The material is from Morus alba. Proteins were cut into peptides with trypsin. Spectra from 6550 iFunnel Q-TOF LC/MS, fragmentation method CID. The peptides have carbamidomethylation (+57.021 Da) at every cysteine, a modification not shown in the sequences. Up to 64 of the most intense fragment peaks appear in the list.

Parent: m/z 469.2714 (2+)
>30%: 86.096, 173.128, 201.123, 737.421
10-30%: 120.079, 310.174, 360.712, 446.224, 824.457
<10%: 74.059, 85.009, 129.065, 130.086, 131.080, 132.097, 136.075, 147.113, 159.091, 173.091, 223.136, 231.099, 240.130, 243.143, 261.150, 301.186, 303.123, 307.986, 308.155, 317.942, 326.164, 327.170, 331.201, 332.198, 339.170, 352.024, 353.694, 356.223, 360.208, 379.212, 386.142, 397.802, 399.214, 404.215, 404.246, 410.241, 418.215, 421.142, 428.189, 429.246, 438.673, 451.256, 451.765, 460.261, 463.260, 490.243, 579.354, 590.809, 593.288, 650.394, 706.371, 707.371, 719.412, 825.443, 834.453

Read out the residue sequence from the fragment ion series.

At charge 2+, a precursor m/z of 469.2714 gives a neutral mass of 936.528 Da.

y series, read from the C-terminus, starting from water plus a proton (19.018):
y1 147.113: +128.095 = K
y2 310.174: +163.061 = Y
y(n) 579.354: +269.180 = perhaps L/I + R (order unknown)
y(n) 650.394: +71.040 = A
y(n) 737.421: +87.027 = S
y(n) 824.457: +87.036 = S
Taking the last y ion from MH+ leaves 113.08 = L/I

That gives LSSA[269.180 Da]YK; these steps do not settle the rest. I and L are not distinguished.

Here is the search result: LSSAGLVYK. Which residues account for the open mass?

Gap 269.180 -> GLV (269.174)
Total: 936.528 Da calculated, 936.528 Da from the precursor.

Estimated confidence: very high
Fragment matches: y1 = 147.113, y2 = 310.174, y5 = 579.354, y6 = 650.394, y7 = 737.421, y8 = 824.457, b2 = 201.123, y1-17 = 130.086, y7-18 = 719.412, y7-18(2+) = 360.208, y8-17(2+) = 404.215, a2 = 173.128, precursor-18(2+) = 460.261, internal-AG = 129.065, immonium L/I = 86.096, immonium Y = 136.075